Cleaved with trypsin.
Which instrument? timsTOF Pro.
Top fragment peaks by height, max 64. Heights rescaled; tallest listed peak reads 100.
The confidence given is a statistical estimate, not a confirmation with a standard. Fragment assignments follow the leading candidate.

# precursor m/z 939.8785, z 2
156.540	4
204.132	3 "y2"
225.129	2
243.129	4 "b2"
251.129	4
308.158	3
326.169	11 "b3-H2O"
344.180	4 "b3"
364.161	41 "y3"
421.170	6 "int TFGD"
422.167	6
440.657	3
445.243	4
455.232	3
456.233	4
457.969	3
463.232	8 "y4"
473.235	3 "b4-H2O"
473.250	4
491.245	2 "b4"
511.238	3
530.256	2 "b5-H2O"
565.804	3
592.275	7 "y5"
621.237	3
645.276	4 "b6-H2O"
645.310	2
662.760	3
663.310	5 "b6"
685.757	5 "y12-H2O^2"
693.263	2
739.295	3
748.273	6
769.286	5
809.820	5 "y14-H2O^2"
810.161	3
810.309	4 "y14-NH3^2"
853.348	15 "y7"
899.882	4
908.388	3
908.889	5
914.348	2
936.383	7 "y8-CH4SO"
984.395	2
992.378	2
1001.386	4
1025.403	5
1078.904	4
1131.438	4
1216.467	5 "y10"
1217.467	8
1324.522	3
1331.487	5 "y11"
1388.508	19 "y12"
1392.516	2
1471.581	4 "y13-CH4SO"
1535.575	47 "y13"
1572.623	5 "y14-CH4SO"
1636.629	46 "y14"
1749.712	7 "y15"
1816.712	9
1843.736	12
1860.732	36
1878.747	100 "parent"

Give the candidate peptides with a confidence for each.
EITFGDSEM(+15.99)NM(+15.99)EVC(+57.02)GK
Est. probability: 99%

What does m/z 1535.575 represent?
The annotation at m/z 1535.575 is y13, which stands for the last 13 residues (FGDSEMNMEVCGK), charge 1+.

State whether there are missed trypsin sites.
None present.